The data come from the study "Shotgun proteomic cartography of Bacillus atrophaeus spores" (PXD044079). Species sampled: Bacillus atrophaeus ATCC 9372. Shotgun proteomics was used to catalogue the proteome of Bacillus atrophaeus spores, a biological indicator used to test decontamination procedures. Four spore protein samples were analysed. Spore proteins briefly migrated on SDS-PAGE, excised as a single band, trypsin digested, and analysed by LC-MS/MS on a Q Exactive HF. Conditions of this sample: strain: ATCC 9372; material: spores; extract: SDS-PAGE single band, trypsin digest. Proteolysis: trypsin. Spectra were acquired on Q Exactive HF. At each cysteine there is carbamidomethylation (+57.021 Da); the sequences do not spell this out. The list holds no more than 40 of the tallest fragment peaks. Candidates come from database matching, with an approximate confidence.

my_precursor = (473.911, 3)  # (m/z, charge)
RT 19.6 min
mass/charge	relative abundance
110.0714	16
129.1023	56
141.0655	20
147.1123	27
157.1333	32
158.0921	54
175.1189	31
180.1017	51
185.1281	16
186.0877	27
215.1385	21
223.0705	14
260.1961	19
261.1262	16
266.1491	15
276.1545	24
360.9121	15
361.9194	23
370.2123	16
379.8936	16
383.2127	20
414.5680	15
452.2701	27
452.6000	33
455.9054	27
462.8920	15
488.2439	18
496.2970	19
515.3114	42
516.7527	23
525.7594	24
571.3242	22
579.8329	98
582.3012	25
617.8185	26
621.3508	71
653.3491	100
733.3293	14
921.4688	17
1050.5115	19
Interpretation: NAALEEEEMKKK
Certainty: secure, 99%
Modifications: none
Formula: C59H102N16O22S
Monoisotopic mass: 1418.7075 Da
Intensity explained: 26%
Bond coverage: 5 of 11
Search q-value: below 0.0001
Species: Bacillus atrophaeus
Residues whose order the peaks leave open: N1-A2, E6-K11
Marked peaks:
y1-H2O+ 129.1023
y1+ 147.1123
a2+ 158.0921
b2+ 186.0877
y8-H2O++ 516.7527
y8++ 525.7594
y9++ 582.3012
y10++ 617.8185
y7+ 921.4688
y8+ 1050.5115